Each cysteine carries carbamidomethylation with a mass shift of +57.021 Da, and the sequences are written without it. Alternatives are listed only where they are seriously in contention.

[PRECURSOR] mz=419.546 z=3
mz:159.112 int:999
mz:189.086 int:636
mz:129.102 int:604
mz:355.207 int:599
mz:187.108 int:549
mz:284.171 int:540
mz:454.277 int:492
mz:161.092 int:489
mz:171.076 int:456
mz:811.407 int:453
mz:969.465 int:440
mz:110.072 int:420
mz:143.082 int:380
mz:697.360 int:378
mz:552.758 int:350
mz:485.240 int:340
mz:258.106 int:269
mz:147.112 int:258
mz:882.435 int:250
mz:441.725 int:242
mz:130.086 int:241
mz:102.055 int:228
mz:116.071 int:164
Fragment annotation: 147.11 y(1) +K | 284.17 y(2) +H | 355.21 y(3) +A | 454.28 y(4) +V | 697.36 y(6) +NE | 811.41 y(7) +N | 882.44 y(8) +A | 441.73 y(8)(2+) | 969.47 y(9) +S | 485.24 y(9)(2+) | 187.11 b(2) +VS | 129.10 y(1)-H2O | 130.09 y(1)-NH3 | 159.11 a(2) | 161.09 int ST-CO | 171.08 int ST-H2O | 189.09 int ST | 102.06 imm E | 110.07 imm H
Candidates, best first:
1) VSTSANNEVAHK: confident, 99%
Mods: none | Monoisotopic mass: 1255.6157 Da | Bond coverage: 9 of 11 | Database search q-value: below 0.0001 | Protein match: Acetyltransferase, GNAT family (PP_0541, Q88QF3) | Residues: 118-129 | Precursor neutral mass: 1255.616 Da | Order not fixed by the main ion series: V1-S2, N7-E8

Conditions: This sample is of Pseudomonas putida KT2440 origin. Experimental condition: strain: PaW85 (KT2440 isogenic); material: whole cells; genotype: rluA deletion; medium: M9 glucose + casamino acids; time: mid-log phase. Enzyme used for proteolysis: trypsin. These spectra were measured on LTQ Orbitrap XL.